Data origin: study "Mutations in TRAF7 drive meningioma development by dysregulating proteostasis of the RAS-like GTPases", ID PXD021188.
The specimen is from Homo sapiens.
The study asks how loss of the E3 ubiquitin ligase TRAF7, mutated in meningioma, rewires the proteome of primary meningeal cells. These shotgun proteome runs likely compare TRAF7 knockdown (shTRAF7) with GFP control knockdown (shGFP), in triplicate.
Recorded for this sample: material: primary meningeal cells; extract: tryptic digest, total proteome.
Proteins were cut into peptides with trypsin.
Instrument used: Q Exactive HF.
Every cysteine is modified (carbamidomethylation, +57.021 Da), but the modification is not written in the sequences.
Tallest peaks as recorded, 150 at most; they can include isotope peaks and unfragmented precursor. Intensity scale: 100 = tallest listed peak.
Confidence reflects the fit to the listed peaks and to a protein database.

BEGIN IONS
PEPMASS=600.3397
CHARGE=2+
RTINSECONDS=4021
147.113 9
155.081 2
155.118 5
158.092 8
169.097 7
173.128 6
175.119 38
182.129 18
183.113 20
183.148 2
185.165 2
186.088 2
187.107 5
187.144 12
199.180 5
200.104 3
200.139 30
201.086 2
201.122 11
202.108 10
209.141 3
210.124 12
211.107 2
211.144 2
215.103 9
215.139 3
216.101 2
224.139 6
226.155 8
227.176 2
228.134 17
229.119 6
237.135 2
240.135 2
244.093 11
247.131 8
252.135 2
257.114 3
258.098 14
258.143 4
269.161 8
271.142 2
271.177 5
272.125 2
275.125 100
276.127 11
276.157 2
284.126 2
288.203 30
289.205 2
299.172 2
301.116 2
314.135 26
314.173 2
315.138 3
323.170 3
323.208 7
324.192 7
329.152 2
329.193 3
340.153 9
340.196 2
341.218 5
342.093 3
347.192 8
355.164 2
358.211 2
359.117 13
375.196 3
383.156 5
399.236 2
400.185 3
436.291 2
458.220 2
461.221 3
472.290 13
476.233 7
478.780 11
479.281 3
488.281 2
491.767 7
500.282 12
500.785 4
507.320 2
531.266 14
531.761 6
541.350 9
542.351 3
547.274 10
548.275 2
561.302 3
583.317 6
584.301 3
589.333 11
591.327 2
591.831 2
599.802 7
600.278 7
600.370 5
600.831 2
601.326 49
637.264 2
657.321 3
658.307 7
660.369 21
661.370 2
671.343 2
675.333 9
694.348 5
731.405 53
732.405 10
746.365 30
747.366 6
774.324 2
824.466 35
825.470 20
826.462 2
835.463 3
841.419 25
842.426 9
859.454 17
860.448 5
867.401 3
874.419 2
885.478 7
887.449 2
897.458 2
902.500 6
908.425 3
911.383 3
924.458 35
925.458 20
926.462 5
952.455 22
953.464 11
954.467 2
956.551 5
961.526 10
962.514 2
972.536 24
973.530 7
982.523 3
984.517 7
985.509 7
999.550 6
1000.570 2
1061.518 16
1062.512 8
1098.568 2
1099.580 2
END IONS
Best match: QVLLAQAEAEK (very strong, 99%)
Modifications: none | Calculated monoisotopic mass: 1198.6558 Da | Precursor mass error: +7.6 ppm | Explained intensity: 18% | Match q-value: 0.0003 | Species: Homo sapiens | Neutral mass: 1198.665 Da | Stretches of unproven order: Q1-V2
Fragment matches: 147.113: y1 | 276.157: y2 | 347.192: y3 | 476.233: y4 | 547.274: y5 | 675.333: y6 | 746.365: y7 | 859.454: y8 | 972.536: y9 | 228.134: b2 | 341.218: b3 | 258.143: y2-H2O | 458.220: y4-H2O | 657.321: y6-H2O | 658.307: y6-NH3 | 210.124: b2-H2O | 211.107: b2-NH3 | 323.208: b3-H2O | 324.192: b3-NH3 | 436.291: b4-H2O | 507.320: b5-H2O | 835.463: b8-H2O | 200.139: a2 | 591.327: precursor-H2O 2+ | 271.142: int. AQA | 272.125: int. AEA | 400.185: int. AQAE | 548.275: y5 iso1 | 591.831: precursor-H2O 2+ iso1 | 747.366: y7 iso1